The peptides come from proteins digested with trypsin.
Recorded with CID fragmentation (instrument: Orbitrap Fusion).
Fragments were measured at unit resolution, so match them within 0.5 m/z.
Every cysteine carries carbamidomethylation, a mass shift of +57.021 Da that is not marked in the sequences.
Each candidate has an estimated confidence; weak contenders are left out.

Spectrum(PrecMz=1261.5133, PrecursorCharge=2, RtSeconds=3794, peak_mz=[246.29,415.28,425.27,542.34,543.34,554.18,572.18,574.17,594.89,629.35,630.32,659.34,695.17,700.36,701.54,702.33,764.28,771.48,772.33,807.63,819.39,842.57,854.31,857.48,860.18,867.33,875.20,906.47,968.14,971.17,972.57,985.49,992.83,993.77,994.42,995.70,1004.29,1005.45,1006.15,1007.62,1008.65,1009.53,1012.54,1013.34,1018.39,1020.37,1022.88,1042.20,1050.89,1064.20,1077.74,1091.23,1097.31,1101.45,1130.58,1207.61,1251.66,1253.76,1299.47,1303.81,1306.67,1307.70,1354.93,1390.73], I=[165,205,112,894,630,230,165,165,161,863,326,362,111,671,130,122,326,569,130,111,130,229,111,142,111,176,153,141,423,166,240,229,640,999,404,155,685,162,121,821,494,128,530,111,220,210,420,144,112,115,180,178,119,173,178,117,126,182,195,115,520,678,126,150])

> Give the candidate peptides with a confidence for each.
(pyro)-QEDSESSEEESDSEEAAASPAQVK (prob. 99%)

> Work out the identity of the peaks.
246.29 [y2], 542.34 [y5], 554.18 [b5-H2O], 572.18 [b5], 629.35 [y6], 630.32 [y6 iso1], 659.34 [b6], 700.36 [y7], 701.54 [y7 iso1], 771.48 [y8], 772.33 [y8 iso1], 842.57 [y9], 875.20 [b8], 1004.29 [b9], 1005.45 [b9 iso1]

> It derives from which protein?
Treacle protein (TCOF1, Q13428), residues 759 to 782.